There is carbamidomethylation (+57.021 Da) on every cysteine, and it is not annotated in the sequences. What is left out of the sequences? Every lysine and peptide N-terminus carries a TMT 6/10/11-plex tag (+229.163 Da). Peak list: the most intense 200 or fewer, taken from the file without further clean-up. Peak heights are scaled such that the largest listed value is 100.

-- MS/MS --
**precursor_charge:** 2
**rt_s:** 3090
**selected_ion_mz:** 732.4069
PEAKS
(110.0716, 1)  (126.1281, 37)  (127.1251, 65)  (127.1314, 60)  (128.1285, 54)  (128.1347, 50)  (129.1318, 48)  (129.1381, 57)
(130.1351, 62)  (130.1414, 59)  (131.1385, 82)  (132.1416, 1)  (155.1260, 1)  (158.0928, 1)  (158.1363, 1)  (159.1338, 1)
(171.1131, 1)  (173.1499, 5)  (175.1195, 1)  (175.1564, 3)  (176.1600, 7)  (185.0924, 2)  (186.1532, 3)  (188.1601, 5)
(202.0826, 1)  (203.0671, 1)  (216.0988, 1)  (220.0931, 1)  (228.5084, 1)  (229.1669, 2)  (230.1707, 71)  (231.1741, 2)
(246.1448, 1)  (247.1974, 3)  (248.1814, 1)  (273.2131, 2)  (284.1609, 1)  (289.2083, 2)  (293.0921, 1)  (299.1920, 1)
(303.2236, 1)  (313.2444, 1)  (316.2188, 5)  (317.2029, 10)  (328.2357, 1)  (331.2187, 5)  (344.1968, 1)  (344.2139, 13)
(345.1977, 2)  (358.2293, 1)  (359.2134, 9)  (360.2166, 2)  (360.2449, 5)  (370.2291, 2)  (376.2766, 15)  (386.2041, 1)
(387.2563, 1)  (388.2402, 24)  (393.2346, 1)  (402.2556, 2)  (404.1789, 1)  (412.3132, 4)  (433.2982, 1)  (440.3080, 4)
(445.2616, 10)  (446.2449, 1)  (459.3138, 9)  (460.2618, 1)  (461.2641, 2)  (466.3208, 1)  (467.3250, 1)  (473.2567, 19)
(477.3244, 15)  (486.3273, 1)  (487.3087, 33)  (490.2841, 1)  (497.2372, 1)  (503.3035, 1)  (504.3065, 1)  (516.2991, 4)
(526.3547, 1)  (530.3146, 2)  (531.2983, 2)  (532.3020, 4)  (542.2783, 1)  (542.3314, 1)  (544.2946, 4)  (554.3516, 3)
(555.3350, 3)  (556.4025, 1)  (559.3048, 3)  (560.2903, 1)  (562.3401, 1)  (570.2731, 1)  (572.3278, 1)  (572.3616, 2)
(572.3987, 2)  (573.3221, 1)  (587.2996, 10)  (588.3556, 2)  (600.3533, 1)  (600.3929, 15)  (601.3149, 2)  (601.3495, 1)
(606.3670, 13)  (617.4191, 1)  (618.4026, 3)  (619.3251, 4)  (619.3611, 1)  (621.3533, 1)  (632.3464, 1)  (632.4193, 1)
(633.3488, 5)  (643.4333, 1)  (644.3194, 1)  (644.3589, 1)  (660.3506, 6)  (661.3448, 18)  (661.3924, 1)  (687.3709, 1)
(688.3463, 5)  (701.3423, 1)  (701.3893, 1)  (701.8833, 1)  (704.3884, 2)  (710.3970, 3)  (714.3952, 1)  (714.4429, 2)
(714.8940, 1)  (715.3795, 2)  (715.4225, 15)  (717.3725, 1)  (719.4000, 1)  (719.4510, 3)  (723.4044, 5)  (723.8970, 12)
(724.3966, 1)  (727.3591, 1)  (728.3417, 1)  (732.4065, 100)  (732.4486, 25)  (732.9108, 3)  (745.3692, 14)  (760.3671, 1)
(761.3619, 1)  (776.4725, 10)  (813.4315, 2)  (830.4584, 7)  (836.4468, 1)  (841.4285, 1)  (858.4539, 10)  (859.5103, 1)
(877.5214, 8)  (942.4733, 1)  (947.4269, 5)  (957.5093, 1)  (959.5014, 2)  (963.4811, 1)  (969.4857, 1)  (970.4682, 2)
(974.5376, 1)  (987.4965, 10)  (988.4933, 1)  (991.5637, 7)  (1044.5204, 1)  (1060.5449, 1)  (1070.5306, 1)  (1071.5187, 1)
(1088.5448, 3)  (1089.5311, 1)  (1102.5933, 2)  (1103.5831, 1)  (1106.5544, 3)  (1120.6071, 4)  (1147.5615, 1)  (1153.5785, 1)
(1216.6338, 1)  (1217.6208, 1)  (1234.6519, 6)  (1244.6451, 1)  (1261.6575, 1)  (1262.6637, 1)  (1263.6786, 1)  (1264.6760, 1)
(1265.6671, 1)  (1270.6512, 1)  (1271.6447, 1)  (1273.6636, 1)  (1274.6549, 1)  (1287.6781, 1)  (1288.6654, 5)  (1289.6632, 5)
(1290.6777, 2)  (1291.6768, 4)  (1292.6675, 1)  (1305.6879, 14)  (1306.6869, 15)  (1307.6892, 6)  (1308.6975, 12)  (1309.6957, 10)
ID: NENTGIETK
Confidence in the match: 99%
PTMs: only the fixed ones; Elemental formula: C56[13C]8H108N14[15N]2O22; Calculated monoisotopic mass: 1462.8033 Da; Precursor mass error: -2.8 ppm; Bond coverage: 8 of 8; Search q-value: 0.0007; Protein match: Endosomal protein P24B (EMP24, P32803); Species: Saccharomyces cerevisiae; Order taken from the database: none
Peak identities: 126.1281 = tag reporter, 127.1251 = tag reporter, 127.1314 = tag reporter, 128.1285 = tag reporter, 128.1347 = tag reporter, 129.1318 = tag reporter, 129.1381 = tag reporter, 130.1351 = tag reporter, 130.1414 = tag reporter, 131.1385 = tag reporter, 132.1416 = tag reporter iso1, 230.1707 = whole tag, 231.1741 = whole tag iso1, 316.2188 = a1, 344.2139 = b1, 376.2766 = y1, 386.2041 = internal NTGI, 445.2616 = a2, 459.3138 = y2-H2O, 473.2567 = b2, 477.3244 = y2, 559.3048 = a3, 570.2731 = b3-NH3, 587.2996 = b3, 588.3556 = y3-H2O, 606.3670 = y3, 660.3506 = a4, 688.3463 = b4, 717.3725 = a5, 719.4510 = y4, 723.4044 = p-H2O^2, 723.8970 = p-NH3^2, 724.3966 = p-NH3^2 iso1, 727.3591 = b5-H2O, 728.3417 = b5-NH3, 732.4065 = p^2, 732.9108 = p^2 iso1, 745.3692 = b5, 776.4725 = y5, 830.4584 = a6, 841.4285 = b6-NH3, 858.4539 = b6, 859.5103 = y6-H2O, 877.5214 = y6, 959.5014 = a7, 969.4857 = b7-H2O, 970.4682 = b7-NH3, 974.5376 = y7-NH3, 987.4965 = b7, 988.4933 = b7 iso1, 991.5637 = y7, 1060.5449 = a8, 1070.5306 = b8-H2O, 1071.5187 = b8-NH3, 1088.5448 = b8, 1102.5933 = y8-H2O, 1103.5831 = y8-NH3, 1120.6071 = y8

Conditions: Organism of origin: Saccharomyces cerevisiae. The sample: strain: BY4743 (diploid); material: isolated nuclei. The protein sample was treated with trypsin for digestion. Instrument for these spectra: Q Exactive.